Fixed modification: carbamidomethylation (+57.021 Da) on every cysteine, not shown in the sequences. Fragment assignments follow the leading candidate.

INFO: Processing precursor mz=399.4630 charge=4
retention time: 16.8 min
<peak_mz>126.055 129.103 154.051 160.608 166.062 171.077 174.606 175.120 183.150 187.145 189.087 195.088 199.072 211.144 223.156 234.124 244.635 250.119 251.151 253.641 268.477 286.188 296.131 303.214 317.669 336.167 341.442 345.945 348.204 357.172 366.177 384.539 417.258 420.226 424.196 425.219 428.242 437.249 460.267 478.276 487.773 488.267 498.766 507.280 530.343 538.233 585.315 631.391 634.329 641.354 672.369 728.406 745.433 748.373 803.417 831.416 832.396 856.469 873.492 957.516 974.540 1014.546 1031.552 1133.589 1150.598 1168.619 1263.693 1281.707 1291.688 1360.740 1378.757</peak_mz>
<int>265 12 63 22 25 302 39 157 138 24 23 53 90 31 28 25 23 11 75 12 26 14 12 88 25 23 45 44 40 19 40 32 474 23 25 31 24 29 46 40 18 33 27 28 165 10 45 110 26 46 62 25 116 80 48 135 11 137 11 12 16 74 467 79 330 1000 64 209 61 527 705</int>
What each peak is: {"175.12": "y1+", "303.21": "y2+", "417.26": "y3+", "530.34": "y4+", "631.39": "y5+", "745.43": "y6+", "873.49": "y7+", "437.25": "y7++", "974.54": "y8+", "487.77": "y8++", "1031.55": "y9+", "1168.62": "y10+", "1281.71": "y11+", "641.35": "y11++", "1378.76": "y12+", "286.19": "y2-NH3+", "728.41": "y6-NH3+", "856.47": "y7-NH3+", "428.24": "y7-H2O++", "957.52": "y8-NH3+", "507.28": "y9-H2O++", "1263.69": "y11-H2O+", "1360.74": "y12-H2O+", "199.07": "b2-H2O+", "832.40": "b8-H2O+", "189.09": "a2+", "183.15": "internal-PL-CO", "195.09": "internal-HG", "211.14": "internal-PL", "223.16": "internal-LH-CO", "251.15": "internal-LH", "348.20": "internal-PLH", "424.20": "internal-HGTQ", "634.33": "internal-PLHGTQ"}
Candidate sequences: {"ESPLHGTQNTINKR": "99%"}
PTMs: none; Formula: C66H111N23O23; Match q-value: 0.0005; Neutral mass: 1593.823 Da; Order not shown by the fragments: E1-S2

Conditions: The study covers Homo sapiens and Mus musculus. Protease for the digest: trypsin. Instrument | Q Exactive.